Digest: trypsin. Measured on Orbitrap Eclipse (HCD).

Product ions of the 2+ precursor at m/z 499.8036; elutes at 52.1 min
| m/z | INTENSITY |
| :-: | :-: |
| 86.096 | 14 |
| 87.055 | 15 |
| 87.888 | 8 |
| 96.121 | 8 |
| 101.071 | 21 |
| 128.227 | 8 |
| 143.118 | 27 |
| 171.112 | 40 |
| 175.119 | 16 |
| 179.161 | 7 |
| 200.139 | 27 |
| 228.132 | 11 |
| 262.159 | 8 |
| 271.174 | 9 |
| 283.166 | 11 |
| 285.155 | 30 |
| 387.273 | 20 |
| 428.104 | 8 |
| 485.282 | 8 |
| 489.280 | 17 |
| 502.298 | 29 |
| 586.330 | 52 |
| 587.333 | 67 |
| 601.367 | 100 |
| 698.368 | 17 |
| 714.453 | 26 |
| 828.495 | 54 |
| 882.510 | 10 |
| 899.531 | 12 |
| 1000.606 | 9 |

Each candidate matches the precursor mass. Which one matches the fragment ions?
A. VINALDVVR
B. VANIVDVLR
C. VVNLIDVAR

The peptide is VANIVDVLR (B). Counting the matched b and y ions gives 3 for A, 9 for B and 2 for C.

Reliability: near certain
Labelled peaks: y1 +R 175.12, y3 +VL 387.27, y4 +D 502.30, y5 +V 601.37, y6 +I 714.45, y7 +N 828.50, y8 +A 899.53, b2 +VA 171.11, b3 +N 285.16, y2-NH3 271.17, y8-NH3 882.51, a2 143.12, Imm-L/I 86.10, Imm-N 87.06